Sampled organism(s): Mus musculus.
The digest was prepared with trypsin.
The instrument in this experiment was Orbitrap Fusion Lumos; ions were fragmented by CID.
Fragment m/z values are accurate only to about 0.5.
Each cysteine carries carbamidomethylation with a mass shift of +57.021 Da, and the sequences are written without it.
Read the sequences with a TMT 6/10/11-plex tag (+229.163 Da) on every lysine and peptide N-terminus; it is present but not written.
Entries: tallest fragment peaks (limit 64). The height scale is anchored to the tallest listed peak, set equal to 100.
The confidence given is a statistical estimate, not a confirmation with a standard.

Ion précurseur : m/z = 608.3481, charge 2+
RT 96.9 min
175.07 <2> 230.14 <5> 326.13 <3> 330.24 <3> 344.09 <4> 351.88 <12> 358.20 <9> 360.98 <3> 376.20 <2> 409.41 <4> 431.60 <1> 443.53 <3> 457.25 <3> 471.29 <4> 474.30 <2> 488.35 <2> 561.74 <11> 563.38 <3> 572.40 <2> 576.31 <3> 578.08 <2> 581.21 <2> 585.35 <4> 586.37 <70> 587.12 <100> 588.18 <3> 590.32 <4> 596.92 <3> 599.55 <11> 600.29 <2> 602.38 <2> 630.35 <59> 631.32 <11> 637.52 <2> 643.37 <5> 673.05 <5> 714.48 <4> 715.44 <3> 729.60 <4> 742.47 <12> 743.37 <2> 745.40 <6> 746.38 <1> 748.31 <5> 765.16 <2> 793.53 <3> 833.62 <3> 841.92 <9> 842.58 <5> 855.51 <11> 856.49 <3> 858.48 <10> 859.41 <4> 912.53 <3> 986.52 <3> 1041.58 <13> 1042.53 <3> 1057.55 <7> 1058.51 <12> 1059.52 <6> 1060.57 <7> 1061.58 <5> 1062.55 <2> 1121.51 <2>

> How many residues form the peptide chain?
Length: 9 residues.

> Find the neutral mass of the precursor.
That works out to 1214.682 Da: (m/z − 1.00728) × 2.

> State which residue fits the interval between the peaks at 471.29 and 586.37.
Difference 115.08, in line with aspartate (D) (residue mass 115.03).

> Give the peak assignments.
* 175.07 = y1
* 330.24 = a1
* 344.09 = y3-NH3
* 358.20 = b1
* 457.25 = y4-NH3
* 471.29 = b2
* 474.30 = y4
* 586.37 = b3
* 599.55 = precursor-H2O++
* 630.35 = y6
* 631.32 = y6 iso1
* 643.37 = b4
* 714.48 = a5
* 742.47 = b5
* 743.37 = b5 iso1
* 745.40 = y7
* 746.38 = y7 iso1
* 855.51 = b6
* 856.49 = b6 iso1
* 858.48 = y8
* 859.41 = y8 iso1
* 912.53 = b7
* 1041.58 = b8
* 1042.53 = b8 iso1

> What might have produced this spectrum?
QLDGVLGER
Reliability: confident